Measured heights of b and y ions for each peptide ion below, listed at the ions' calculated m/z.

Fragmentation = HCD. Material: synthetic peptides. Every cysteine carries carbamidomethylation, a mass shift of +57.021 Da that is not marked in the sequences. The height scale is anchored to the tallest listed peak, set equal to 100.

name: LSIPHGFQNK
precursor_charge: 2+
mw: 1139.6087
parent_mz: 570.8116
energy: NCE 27
mass_to_charge: [147.113, 201.123, 261.156, 314.207, 365.685, 389.214, 411.260, 414.212, 470.754, 514.270, 536.283, 548.319, 593.304, 605.341, 730.363, 752.409, 827.416, 880.468, 940.500, 994.510, 1027.532]
height: [4, 18, 5, 2, 15, 2, 1, 100, 21, 9, 2, 3, 15, 1, 9, 1, 91, 3, 4, 2, 3]
annotation: ["y(1)", "b(2)", "y(2)", "b(3)", "y(6)++", "y(3)", "b(4)", "y(7)++", "y(8)++", "y(9)++", "y(4)", "b(5)", "y(5)", "b(6)", "y(6)", "b(7)", "y(7)", "b(8)", "y(8)", "b(9)", "y(9)"]

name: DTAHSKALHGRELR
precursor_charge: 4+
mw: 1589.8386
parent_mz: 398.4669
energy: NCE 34
mass_to_charge: [175.119, 217.082, 256.481, 287.177, 288.203, 315.688, 360.553, 384.217, 389.563, 417.246, 435.250, 440.759, 458.929, 476.278, 492.611, 540.325, 583.841, 652.371]
height: [64, 10, 11, 2, 9, 18, 3, 47, 11, 4, 80, 36, 39, 54, 12, 28, 100, 11]
annotation: ["y(1)", "b(2)", "y(6)+++", "y(4)++", "y(2)", "y(5)++", "y(9)+++", "y(6)++", "y(10)+++", "y(3)", "y(11)+++", "y(7)++", "y(12)+++", "y(8)++", "y(13)+++", "y(9)++", "y(10)++", "y(11)++"]

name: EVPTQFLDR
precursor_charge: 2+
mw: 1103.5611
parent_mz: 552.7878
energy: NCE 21
mass_to_charge: [175.119, 229.118, 290.146, 326.171, 403.230, 438.732, 488.267, 550.298, 678.357, 779.405, 876.457]
height: [1, 11, 1, 1, 1, 100, 5, 6, 4, 3, 21]
annotation: ["y(1)", "b(2)", "y(2)", "b(3)", "y(3)", "y(7)++", "y(8)++", "y(4)", "y(5)", "y(6)", "y(7)"]

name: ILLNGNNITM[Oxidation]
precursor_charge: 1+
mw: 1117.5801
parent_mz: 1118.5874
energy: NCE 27
mass_to_charge: [166.053, 227.175, 267.101, 625.367, 665.292, 739.410, 779.335, 852.494, 892.419, 953.541]
height: [21, 14, 47, 24, 15, 85, 34, 100, 45, 16]
annotation: ["y(1)", "b(2)", "y(2)", "b(6)", "y(6)", "b(7)", "y(7)", "b(8)", "y(8)", "b(9)"]

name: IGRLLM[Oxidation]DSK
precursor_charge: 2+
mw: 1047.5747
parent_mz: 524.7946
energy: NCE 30
mass_to_charge: [147.113, 171.113, 234.145, 327.214, 349.172, 408.226, 468.253, 553.382, 700.417, 815.444, 902.476]
height: [22, 2, 100, 5, 6, 7, 3, 7, 7, 66, 13]
annotation: ["y(1)", "b(2)", "y(2)", "b(3)", "y(3)", "b(7)++", "y(8)++", "b(5)", "b(6)", "b(7)", "b(8)"]

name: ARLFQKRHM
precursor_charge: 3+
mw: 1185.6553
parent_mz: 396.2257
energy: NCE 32
mass_to_charge: [150.058, 228.146, 287.117, 341.230, 423.724, 443.218, 450.780, 488.298, 519.309, 571.313, 616.357, 699.372, 744.452]
height: [100, 55, 40, 71, 9, 45, 62, 69, 21, 77, 19, 19, 24]
annotation: ["y(1)", "b(2)", "y(2)", "b(3)", "y(6)++", "y(3)", "b(7)++", "b(4)", "b(8)++", "y(4)", "b(5)", "y(5)", "b(6)"]

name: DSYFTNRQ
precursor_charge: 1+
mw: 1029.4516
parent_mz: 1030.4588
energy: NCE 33
mass_to_charge: [147.076, 203.066, 303.178, 366.130, 417.220, 513.198, 518.268, 614.246, 665.337, 728.289, 828.400, 884.390, 915.432]
height: [4, 2, 8, 23, 8, 8, 5, 8, 5, 1, 4, 23, 100]
annotation: ["y(1)", "b(2)", "y(2)", "b(3)", "y(3)", "b(4)", "y(4)", "b(5)", "y(5)", "b(6)", "y(6)", "b(7)", "y(7)"]

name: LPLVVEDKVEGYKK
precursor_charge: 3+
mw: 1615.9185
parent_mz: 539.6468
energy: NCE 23
mass_to_charge: [147.113, 211.144, 324.228, 362.205, 423.297, 426.253, 483.766, 495.293, 497.303, 522.365, 548.288, 561.824, 597.822, 624.335, 647.356, 651.408, 671.866, 703.898, 723.404, 735.914, 752.424, 766.435, 894.529]
height: [11, 31, 12, 6, 10, 6, 16, 6, 4, 4, 9, 4, 43, 8, 46, 4, 2, 100, 4, 11, 90, 4, 2]
annotation: ["y(1)", "b(2)", "b(3)", "y(6)++", "b(4)", "y(7)++", "y(8)++", "y(4)", "b(9)++", "b(5)", "y(9)++", "b(10)++", "y(10)++", "y(5)", "y(11)++", "b(6)", "b(12)++", "y(12)++", "y(6)", "b(13)++", "y(13)++", "b(7)", "b(8)"]

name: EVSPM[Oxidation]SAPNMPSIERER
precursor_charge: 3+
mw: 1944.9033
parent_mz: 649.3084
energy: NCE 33
mass_to_charge: [175.119, 229.118, 230.635, 316.150, 443.741, 460.263, 509.261, 566.282, 614.809, 650.327, 693.843, 767.361, 815.887, 859.403, 886.474, 1228.610]
height: [10, 11, 3, 1, 9, 3, 5, 4, 92, 33, 100, 40, 32, 19, 4, 2]
annotation: ["y(1)", "b(2)", "y(3)++", "b(3)", "y(7)++", "y(3)", "y(8)++", "y(9)++", "y(10)++", "y(11)++", "y(12)++", "y(13)++", "y(14)++", "y(15)++", "y(7)", "y(10)"]

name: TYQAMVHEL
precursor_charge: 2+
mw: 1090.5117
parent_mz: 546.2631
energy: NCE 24
mass_to_charge: [132.102, 261.145, 265.118, 314.660, 393.177, 398.203, 414.208, 464.214, 480.716, 495.739, 497.272, 595.254, 628.312, 694.323, 699.349, 827.408, 831.382, 960.424, 990.471]
height: [4, 2, 55, 3, 20, 24, 40, 11, 5, 12, 14, 2, 28, 3, 75, 100, 3, 2, 4]
annotation: ["y(1)", "y(2)", "b(2)", "y(5)++", "b(3)", "y(3)", "y(7)++", "b(4)", "b(8)++", "y(8)++", "y(4)", "b(5)", "y(5)", "b(6)", "y(6)", "y(7)", "b(7)", "b(8)", "y(8)"]

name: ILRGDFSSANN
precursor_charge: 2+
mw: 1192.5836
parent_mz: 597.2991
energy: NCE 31
mass_to_charge: [133.061, 227.175, 247.104, 318.141, 383.277, 395.216, 438.732, 474.251, 555.325, 702.393, 789.425, 876.457, 947.495, 967.423, 1061.537]
height: [53, 5, 40, 5, 8, 4, 5, 4, 34, 37, 55, 70, 100, 6, 55]
annotation: ["y(1)", "b(2)", "y(2)", "y(3)", "b(3)", "b(7)++", "b(8)++", "b(9)++", "b(5)", "b(6)", "b(7)", "b(8)", "b(9)", "y(9)", "b(10)"]